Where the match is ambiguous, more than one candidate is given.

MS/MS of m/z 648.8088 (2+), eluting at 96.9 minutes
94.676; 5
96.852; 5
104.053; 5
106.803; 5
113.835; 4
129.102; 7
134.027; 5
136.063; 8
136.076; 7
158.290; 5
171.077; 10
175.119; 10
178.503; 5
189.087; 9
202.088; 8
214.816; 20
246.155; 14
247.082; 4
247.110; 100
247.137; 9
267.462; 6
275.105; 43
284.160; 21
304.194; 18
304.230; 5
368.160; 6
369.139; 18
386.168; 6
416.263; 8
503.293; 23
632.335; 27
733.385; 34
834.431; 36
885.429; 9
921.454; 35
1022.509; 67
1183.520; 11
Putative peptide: LC[Carboxymethyl]TSTTESAVAR (near certain, 99%)
Calculated monoisotopic mass: 1295.6027 Da
Matched intensity: 69%
Cleavages seen: 10 of 11
Protein's organism: Callithrix jacchus
Measured neutral mass: 1295.603 Da
Peak annotations: {"171.08": "TS-H2O internal", "175.12": "y(1)", "189.09": "TS internal", "246.16": "y(2)", "247.11": "a(2)", "275.11": "b(2)", "416.26": "y(4)", "503.29": "y(5)", "632.34": "y(6)", "733.39": "y(7)", "834.43": "y(8)", "921.45": "y(9)", "1022.51": "y(10)", "1183.52": "y(11)"}

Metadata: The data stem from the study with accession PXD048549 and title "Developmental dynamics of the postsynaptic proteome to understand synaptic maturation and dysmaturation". The study's record names Callithrix jacchus and Mus musculus. Protease: trypsin. Recorded with HCD fragmentation (instrument: Q Exactive HF-X).